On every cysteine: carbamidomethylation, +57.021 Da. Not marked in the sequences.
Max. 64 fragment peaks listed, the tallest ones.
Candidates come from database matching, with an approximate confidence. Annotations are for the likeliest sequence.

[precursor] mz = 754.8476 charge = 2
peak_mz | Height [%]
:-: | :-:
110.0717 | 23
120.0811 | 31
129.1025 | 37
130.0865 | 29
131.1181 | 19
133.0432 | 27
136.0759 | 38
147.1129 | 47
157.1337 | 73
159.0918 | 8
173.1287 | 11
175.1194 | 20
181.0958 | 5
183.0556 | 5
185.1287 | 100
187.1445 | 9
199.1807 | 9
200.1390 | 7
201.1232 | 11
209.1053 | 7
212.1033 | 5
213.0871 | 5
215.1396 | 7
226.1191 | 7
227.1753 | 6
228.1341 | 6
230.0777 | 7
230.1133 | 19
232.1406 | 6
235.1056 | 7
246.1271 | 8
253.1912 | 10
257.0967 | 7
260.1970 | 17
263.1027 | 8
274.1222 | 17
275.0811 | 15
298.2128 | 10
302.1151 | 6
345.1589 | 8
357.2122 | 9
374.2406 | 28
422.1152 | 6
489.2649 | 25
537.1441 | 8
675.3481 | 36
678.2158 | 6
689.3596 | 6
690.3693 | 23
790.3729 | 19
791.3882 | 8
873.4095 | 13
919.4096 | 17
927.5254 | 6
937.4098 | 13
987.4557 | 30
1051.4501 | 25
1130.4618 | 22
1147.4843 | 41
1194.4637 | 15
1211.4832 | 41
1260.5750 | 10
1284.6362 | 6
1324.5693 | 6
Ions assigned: 185.1287 = b(2) | 157.1337 = a(2) | 147.1129 = y(1) | 1147.4843 = y(9)-64 | 1211.4832 = y(9) | 129.1025 = y(1)-18 | 675.3481 = y(5) | 987.4557 = y(8)-64 | 130.0865 = y(1)-17 | 374.2406 = y(3) | 133.0432 = immonium C(cam) | 489.2649 = y(4) | 1051.4501 = y(8) | 790.3729 = y(6) | 274.1222 = internal IC | 260.1970 = y(2) | 1194.4637 = y(9)-17 | 275.0811 = internal CN | 873.4095 = y(7)-64 | 937.4098 = y(7) | 1260.5750 = y(10)-64 | 298.2128 = b(3) | 357.2122 = y(3)-17 | 345.1589 = internal AIC | 537.1441 = internal CNM(+15.99)D | 159.0918 = immonium W | 246.1271 = internal IC-28 | 200.1390 = internal NI-28 | 230.0777 = internal DN | 302.1151 = internal DW | 422.1152 = internal CNM(+15.99) | 1324.5693 = y(10) | 228.1341 = internal NI
Possible identities: {"IAICNM(+15.99)DWDNIK": "99%"}
Modifications: oxidation on M6
Calculated mass: 1507.6799 Da
Explained intensity: 67%
Precursor neutral mass: 1507.681 Da

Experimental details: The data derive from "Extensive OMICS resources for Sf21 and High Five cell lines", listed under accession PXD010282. The study covers Spodoptera frugiperda and Trichoplusia ni. The sample: strain: Sf21; material: cells; extract: tryptic peptides, high pH reversed-phase prefractionated; method: MaxQuant Andromeda peak list, HCD FTMS. The digestion used trypsin. Multiply charged fragments may be listed at their singly charged m/z, since the data were charge-deconvoluted.